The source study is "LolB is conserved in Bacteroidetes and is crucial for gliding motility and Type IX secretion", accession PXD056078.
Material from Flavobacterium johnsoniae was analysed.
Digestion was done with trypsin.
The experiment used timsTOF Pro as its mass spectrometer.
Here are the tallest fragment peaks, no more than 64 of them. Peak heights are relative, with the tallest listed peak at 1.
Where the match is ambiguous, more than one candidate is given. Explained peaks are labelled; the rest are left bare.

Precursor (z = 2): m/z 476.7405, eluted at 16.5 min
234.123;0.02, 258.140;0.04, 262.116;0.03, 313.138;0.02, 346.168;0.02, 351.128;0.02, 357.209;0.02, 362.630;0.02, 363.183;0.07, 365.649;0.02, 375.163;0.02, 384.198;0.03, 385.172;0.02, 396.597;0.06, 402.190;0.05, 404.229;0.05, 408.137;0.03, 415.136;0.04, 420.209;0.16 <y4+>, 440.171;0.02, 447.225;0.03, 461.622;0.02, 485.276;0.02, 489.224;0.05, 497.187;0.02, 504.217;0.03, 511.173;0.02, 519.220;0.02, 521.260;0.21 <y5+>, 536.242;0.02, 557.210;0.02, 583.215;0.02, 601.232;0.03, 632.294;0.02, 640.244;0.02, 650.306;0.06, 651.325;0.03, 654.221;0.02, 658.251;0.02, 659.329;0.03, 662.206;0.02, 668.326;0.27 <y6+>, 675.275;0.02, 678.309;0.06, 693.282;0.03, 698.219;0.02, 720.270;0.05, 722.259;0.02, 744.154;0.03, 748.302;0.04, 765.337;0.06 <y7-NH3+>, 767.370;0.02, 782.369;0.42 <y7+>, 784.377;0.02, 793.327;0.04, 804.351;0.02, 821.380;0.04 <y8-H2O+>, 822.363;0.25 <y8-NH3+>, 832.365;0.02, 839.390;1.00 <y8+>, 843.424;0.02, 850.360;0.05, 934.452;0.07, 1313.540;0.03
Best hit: IGNFTGSEK
Estimated probability: 99%
Modified residues: none
Formula: C41H65N11O15
Calculated monoisotopic mass: 951.4662 Da
Cleavages seen: 5 of 8
Observed mass: 951.466 Da